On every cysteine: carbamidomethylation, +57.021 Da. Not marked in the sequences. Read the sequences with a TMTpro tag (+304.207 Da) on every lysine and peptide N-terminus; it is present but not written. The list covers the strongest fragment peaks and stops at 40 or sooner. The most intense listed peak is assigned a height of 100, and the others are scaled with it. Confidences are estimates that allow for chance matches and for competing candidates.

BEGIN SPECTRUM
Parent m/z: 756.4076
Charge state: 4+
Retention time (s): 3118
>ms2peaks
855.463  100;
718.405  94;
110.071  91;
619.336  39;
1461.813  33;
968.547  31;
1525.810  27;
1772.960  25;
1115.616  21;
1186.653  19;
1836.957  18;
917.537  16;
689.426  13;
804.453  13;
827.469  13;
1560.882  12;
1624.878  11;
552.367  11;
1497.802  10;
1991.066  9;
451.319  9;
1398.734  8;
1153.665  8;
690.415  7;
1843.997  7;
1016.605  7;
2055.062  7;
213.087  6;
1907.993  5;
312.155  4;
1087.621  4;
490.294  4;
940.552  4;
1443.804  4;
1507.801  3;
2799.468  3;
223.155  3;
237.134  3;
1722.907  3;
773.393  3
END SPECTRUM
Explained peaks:
855.463 → b6
718.405 → b5
110.071 → immonium H
619.336 → b4
1461.813 → y10-CH4SO
968.547 → b7
1525.810 → y10
1772.960 → y13-CH4SO
1115.616 → b8
1186.653 → b9
1836.957 → y13
917.537 → y5
689.426 → y3
804.453 → y4
827.469 → a6
1560.882 → y11-CH4SO
1624.878 → y11
552.367 → y2
1497.802 → b12
1991.066 → y15-CH4SO
451.319 → y1
1398.734 → b11
1153.665 → y7
1843.997 → y14-CH4SO
1016.605 → y6
2055.062 → y15
213.087 → internal-PD
1907.993 → y14
312.155 → internal-PDV
1087.621 → a8
490.294 → b3
940.552 → a7
1507.801 → y10-H2O
237.134 → internal-VH
1722.907 → b14
Proposed peptide: GGAEVHIFAPDVPQM(ox)HVIDHTK (near certain)
PTMs: oxidation on M15; Molecular formula: C123[13C]14H214N32[15N]4O38S; Error: +0.7 ppm; Intensity explained: 97%; Cleavages seen: 17 of 21; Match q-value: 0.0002; Measured neutral mass: 3021.601 Da

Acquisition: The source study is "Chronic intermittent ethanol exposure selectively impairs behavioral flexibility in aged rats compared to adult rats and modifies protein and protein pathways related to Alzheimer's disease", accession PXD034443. Sample species: Rattus norvegicus. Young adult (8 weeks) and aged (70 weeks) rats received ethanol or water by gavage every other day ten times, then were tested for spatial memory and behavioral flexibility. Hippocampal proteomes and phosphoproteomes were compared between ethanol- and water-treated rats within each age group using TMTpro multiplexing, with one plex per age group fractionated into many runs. Conditions of this sample: material: hippocampus; time: aged (70 weeks old at start); tmt mix: ethanol gavage and water gavage rats; fraction: 23. Enzyme used for proteolysis: trypsin. What were the spectra measured on? Q Exactive HF.